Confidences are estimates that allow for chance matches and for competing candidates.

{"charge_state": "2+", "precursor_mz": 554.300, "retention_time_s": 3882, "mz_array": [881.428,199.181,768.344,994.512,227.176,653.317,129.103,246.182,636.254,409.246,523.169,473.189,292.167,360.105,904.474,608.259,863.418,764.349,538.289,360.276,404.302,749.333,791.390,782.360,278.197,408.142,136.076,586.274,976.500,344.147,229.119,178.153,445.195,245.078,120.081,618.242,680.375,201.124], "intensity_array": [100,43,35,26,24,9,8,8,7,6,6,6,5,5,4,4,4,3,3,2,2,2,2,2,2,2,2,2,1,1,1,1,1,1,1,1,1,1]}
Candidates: {"LLIDDEYKV": "99%"}
Chemical formula: C51H82N10O17 | Theoretical neutral mass: 1106.5859 Da | Matched intensity: 87% | Cleavages seen: 7 of 8 | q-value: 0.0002 | Source protein: ER membrane protein complex subunit 1 (EMC1, Q8N766) | Species: Homo sapiens | Residues the ladder does not order: K8-V9
Labelled peaks: 136.076 is immonium Y | 199.181 is a2 | 201.124 is internal ID-CO | 227.176 is b2 | 229.119 is internal ID | 245.078 is internal DE | 246.182 is y2 | 292.167 is internal YK | 344.147 is internal IDD | 360.105 is internal DDE | 408.142 is internal DEY | 409.246 is y3 | 473.189 is internal IDDE | 523.169 is internal DDEY | 538.289 is y4 | 653.317 is y5 | 768.344 is y6 | 863.418 is y7-H2O | 881.428 is y7 | 976.500 is y8-H2O | 994.512 is y8

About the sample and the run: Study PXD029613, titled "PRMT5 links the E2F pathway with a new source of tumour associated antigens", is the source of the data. Biological source: Homo sapiens. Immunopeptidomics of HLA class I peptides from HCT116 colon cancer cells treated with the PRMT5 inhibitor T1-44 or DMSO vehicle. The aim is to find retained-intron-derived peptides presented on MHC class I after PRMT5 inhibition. HLA class I complexes immunoprecipitated with W6/32 antibody, eluted with acetic acid, peptides separated on ProSwift RP-1S into two pooled fractions (even/odd), label-free, Orbitrap Fusion Lumos. Conditions of this sample: strain: HCT116; material: colon cancer cells. The analysis was done without digesting the sample with a protease. Spectra were acquired on Orbitrap Fusion Lumos.